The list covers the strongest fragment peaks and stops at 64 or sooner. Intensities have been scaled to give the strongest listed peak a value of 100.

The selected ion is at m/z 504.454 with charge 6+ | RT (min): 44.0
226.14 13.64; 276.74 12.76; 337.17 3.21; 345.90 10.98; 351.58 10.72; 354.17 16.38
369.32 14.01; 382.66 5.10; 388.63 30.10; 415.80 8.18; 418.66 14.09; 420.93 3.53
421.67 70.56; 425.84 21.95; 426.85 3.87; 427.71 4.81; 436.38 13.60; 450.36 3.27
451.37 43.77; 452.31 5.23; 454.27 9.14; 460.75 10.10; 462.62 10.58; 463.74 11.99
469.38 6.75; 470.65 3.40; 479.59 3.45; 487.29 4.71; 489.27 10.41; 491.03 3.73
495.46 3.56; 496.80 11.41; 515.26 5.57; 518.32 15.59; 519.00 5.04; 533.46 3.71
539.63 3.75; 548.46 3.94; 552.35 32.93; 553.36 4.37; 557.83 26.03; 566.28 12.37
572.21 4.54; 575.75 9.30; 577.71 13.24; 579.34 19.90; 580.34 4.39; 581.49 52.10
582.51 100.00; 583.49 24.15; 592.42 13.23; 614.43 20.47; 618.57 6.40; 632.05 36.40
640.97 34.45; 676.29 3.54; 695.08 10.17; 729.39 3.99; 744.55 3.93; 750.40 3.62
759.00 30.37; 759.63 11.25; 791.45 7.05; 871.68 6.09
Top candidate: [+304.2071]-K[+304.2071]IGQQPQQPGAPPQQDYTK[+304.2071], probability 99%
Elemental formula: C116[13C]21H220N30[15N]6O39 | Explained intensity: 41% | Protein match: Far upstream element-binding protein 2 (KHSRP, Q92945) | Residues: 628-646 | Species: Homo sapiens | Residues whose order the peaks leave open: P6-Q7, P9-G10, P13-Q15, D16-Y17
Assigned peaks: 226.14 (y1²⁺), 276.74 (y2²⁺), 369.32 (b1²⁺), 415.80 (y4²⁺), 425.84 (b2²⁺), 451.37 (y1), 452.31 (y1 iso1), 454.27 (b3²⁺), 518.32 (b4²⁺), 552.35 (y2), 553.36 (y2 iso1), 582.51 (b5²⁺), 592.42 (y7²⁺), 640.97 (y8²⁺), 676.29 (y9²⁺), 695.08 (b7²⁺), 759.00 (b8²⁺), 871.68 (b11²⁺)

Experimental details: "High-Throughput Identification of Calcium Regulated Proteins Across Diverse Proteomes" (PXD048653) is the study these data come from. The sample was taken from Homo sapiens. The sample: strain: HEK293T; material: cell lysate, soluble fraction after heating; treatment: thermal gradient 42-62 °C (PISA); fraction: 2. Enzyme used for proteolysis: trypsin. Instrument used: Orbitrap Eclipse. Fragmentation used: CID. Fragment m/z values are accurate only to about 0.5.